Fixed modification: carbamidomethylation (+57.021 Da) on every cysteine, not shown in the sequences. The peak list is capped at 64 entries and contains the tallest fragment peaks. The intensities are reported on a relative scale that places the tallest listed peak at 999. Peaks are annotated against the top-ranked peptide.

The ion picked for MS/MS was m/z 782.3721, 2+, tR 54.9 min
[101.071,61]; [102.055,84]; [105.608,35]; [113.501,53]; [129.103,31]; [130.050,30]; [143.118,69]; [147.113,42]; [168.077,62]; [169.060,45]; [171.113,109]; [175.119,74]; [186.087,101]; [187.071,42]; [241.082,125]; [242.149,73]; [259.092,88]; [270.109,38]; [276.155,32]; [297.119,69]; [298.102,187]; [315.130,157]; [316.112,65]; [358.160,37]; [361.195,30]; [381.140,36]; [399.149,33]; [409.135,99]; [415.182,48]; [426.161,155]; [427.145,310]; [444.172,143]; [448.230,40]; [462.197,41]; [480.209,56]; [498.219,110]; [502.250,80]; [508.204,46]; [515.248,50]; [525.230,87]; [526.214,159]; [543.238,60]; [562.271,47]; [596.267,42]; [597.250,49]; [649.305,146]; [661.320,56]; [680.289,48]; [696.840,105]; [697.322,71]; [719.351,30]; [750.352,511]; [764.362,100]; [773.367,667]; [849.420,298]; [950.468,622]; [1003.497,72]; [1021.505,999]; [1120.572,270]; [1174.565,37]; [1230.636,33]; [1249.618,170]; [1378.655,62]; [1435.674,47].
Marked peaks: a1+ at 101.07, E immonium at 102.06, int. VA-CO at 143.12, b2-H2O+ at 168.08, b2-NH3+ at 169.06, int. VA at 171.11, y1+ at 175.12, b2+ at 186.09, int. GE at 187.07, int. EE-H2O at 241.08, int. EE at 259.09, b3-H2O+ at 297.12, b3-NH3+ at 298.10, b3+ at 315.13, int. GEE at 316.11, int. EEV at 358.16, y2+ at 361.20, int. GEEV at 415.18, b4-H2O+ at 426.16, b4-NH3+ at 427.15, b4+ at 444.17, y3+ at 448.23, y9-H2O++ at 502.25, a5+ at 515.25, b5-H2O+ at 525.23, b5-NH3+ at 526.21, b5+ at 543.24, y4+ at 562.27, b6-H2O+ at 596.27, b6-NH3+ at 597.25, y5+ at 649.31, y6+ at 750.35, p-H2O++ at 773.37, y7+ at 849.42, y8+ at 950.47, y9-H2O+ at 1003.50, y9+ at 1021.51, y10+ at 1120.57, y11+ at 1249.62, y12+ at 1378.66, y13+ at 1435.67
Potential peptides:
1. QGEEVATVTSNSWR, secure
PTMs: none | Elemental formula: C65H102N20O25 | Calculated monoisotopic mass: 1562.7325 Da | Matched intensity: 84% | Protein: YbaK/aminoacyl-tRNA synthetase-associated domain-containing protein (Mp_5g24570, A0AAF6BLV8) | Species: Marchantia polymorpha | Residues the ladder does not order: none

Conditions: The analysed material came from Marchantia polymorpha. Conditions of this sample: run type: fraction series; material: thallus with rhizoids; pooled conditions: Tak-1, Tak-2, Mpfer-1, Mpmri-1; extract: strong cation exchange fractionation; fraction: SCX fraction 5. Digestion: trypsin. The measurements used Q Exactive Plus as the mass spectrometer and HCD for fragmentation.